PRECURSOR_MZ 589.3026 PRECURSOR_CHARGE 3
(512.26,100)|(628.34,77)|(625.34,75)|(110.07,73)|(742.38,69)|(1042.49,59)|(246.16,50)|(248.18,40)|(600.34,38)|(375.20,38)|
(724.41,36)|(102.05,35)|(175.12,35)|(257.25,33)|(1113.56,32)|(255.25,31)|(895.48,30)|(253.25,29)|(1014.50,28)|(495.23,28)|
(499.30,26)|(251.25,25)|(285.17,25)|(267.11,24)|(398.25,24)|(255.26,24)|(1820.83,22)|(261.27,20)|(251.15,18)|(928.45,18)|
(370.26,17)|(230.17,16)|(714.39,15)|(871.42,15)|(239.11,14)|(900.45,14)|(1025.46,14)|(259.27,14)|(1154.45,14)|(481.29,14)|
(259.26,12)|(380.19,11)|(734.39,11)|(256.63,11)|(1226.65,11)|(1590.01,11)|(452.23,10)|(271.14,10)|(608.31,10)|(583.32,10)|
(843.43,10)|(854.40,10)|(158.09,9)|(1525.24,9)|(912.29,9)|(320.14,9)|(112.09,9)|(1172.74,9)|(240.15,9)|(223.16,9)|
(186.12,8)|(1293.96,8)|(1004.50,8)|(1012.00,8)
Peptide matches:
* RQLTENEGNVLHEAR | almost certain, 99%
Modified residues: none
Elemental formula: C72H120N26O26
Monoisotopic mass: 1764.8867 Da
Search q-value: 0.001
Protein: VWFD domain-containing protein (MGAL_10B075027, A0A8B6DL53)
Protein positions: 406-420
Taxon: Mytilus galloprovincialis
Measured neutral mass: 1764.886 Da
Residues whose order the peaks leave open: R1-Q2
Annotation:
(512.26,100) y4|(628.34,77) b5|(625.34,75) y5|(110.07,73) imm. H|(742.38,69) b6|(1042.49,59) b9|(246.16,50) y2|(248.18,40) ?|(600.34,38) a5|(375.20,38) y3|
(724.41,36) y6|(102.05,35) imm. E|(175.12,35) y1|(257.25,33) ?|(1113.56,32) ?|(255.25,31) ?|(895.48,30) y8|(253.25,29) ?|(1014.50,28) a9|(495.23,28) y4-NH3|
(499.30,26) b4|(251.25,25) ?|(285.17,25) b2|(267.11,24) int(HE)|(398.25,24) b3|(255.26,24) ?|(1820.83,22) ?|(261.27,20) ?|(251.15,18) int(LH)|(928.45,18) b8|
(370.26,17) a3|(230.17,16) ?|(714.39,15) a6|(871.42,15) b7|(239.11,14) int(HE-CO)|(900.45,14) a8|(1025.46,14) b9-NH3|(259.27,14) ?|(1154.45,14) ?|(481.29,14) b4-H2O|
(259.26,12) ?|(380.19,11) int(LHE)|(734.39,11) ?|(256.63,11) y4++|(1226.65,11) ?|(1590.01,11) ?|(452.23,10) ?|(271.14,10) int(GNV)|(608.31,10) y5-NH3|(583.32,10) ?|
(843.43,10) a7|(854.40,10) b7-NH3|(158.09,9) y1-NH3|(1525.24,9) ?|(912.29,9) ?|(320.14,9) ?|(112.09,9) imm. R-NH3|(1172.74,9) ?|(240.15,9) ?|(223.16,9) int(LH-CO)|
(186.12,8) ?|(1293.96,8) ?|(1004.50,8) ?|(1012.00,8) ?

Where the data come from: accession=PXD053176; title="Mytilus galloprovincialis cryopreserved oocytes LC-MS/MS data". The sample under study is from Mytilus galloprovincialis. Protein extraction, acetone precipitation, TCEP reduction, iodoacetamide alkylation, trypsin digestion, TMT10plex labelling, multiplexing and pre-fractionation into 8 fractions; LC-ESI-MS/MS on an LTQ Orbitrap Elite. Conditions of this sample: material: oocytes; multiplexed conditions: seawater control, DMSO 1.5 M, ethylene glycol 1.5 M, each cryoprotectant with flash freezing or monitored slow freezing; fraction: 8. The digesting enzyme was trypsin. The mass spectrometer used for acquisition was LTQ Orbitrap Elite.